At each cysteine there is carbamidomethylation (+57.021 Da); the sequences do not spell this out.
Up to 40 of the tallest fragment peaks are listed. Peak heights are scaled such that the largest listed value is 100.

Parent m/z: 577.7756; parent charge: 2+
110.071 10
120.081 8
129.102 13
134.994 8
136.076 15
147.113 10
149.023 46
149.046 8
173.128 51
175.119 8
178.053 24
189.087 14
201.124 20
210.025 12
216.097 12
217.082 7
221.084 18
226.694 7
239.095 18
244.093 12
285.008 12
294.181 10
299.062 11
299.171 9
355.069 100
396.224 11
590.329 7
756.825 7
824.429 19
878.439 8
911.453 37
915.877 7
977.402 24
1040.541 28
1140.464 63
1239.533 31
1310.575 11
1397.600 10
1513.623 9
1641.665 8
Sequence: NESSFSASLGR [0.90]
PTMs: none
Theoretical neutral mass: 1153.5364 Da
Explained intensity: 14%
Cleavages seen: 4 of 10
Protein: Protein PRRC2B (PRRC2B, Q5JSZ5)
Species: Homo sapiens
Measured neutral mass: 1153.537 Da
Residues the ladder does not order: N1-E2, S4-F5, S6-G10
Ions assigned: 175.119 [y1], 590.329 [y6], 824.429 [y8], 911.453 [y9], 244.093 [b2], 216.097 [a2], 120.081 [F immonium]

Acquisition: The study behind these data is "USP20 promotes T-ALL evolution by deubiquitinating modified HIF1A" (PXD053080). This one is from Homo sapiens. Experimental condition: material: cell lysate immunoprecipitate; genotype: USP20-Flag overexpression; treatment: anti-Flag (USP20-Flag) pull-down. The protein sample was treated with trypsin for digestion. Tandem mass spectra were obtained on Orbitrap Exploris 480. Peaks come from MaxQuant's processed lists, in which most multiply charged fragments are given as 1+.